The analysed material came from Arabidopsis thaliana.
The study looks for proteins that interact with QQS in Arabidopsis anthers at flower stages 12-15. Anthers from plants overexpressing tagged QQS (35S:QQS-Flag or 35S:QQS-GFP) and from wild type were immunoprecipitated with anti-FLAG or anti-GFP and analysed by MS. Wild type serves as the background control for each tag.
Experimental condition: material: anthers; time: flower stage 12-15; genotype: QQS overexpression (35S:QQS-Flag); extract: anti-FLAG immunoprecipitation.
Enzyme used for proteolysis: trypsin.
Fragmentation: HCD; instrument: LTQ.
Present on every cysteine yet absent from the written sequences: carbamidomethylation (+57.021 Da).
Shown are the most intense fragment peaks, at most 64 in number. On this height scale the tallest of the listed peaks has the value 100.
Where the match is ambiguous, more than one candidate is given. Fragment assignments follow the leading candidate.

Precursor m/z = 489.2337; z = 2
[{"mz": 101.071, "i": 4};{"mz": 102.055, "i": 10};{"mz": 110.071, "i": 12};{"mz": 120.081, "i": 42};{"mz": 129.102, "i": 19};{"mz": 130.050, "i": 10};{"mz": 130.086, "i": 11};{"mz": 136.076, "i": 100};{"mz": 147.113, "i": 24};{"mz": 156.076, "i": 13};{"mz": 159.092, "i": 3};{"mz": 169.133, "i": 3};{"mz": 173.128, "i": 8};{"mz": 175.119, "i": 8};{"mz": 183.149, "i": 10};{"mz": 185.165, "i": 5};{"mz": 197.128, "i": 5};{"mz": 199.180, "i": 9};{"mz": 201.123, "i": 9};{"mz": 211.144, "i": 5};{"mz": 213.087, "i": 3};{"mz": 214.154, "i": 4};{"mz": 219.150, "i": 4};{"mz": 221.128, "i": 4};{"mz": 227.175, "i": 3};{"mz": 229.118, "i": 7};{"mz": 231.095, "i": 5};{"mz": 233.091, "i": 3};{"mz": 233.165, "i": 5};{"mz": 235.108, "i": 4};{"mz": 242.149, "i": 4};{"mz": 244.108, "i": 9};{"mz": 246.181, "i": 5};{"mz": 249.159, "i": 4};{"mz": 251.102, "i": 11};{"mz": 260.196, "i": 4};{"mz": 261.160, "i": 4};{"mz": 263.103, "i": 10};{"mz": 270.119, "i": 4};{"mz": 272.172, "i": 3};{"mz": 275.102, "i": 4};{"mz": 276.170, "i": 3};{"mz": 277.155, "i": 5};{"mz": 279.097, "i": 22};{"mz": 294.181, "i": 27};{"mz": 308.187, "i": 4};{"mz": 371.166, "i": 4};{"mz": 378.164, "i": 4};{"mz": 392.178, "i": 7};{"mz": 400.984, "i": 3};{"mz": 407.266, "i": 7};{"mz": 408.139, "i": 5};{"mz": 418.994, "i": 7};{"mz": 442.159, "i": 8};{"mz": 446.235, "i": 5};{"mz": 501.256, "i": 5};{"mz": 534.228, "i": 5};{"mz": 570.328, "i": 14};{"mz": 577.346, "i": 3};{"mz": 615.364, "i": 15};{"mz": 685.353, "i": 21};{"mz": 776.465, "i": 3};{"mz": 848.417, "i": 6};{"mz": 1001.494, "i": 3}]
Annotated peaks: 147.113 is y1+ | 294.181 is y2+ | 407.266 is y3+ | 570.328 is y4+ | 685.353 is y5+ | 848.417 is y6+ | 130.050 is b1+ | 408.139 is b3+ | 129.102 is y1-H2O+ | 130.086 is y1-NH3+ | 276.170 is y2-H2O+ | 277.155 is y2-NH3+ | 275.102 is b2-H2O+ | 102.055 is a1+ | 233.165 is int. LF-CO | 251.102 is int. YD-CO | 261.160 is int. LF | 279.097 is int. YD | 442.159 is int. YDY | 120.081 is immonium F | 136.076 is immonium Y
Sequence: (+42.01)-SYDYLFK, very strong, 99%
PTMs: acetylation on the N-terminus; Calculated monoisotopic mass: 976.4542 Da; Explained intensity: 59%; Cleavages seen: 6 of 6; Source protein: Ras-related protein RABB1b (RABB1B, Q38922); Taxon: Arabidopsis thaliana; Measured neutral mass: 976.453 Da; Order not shown by the fragments: none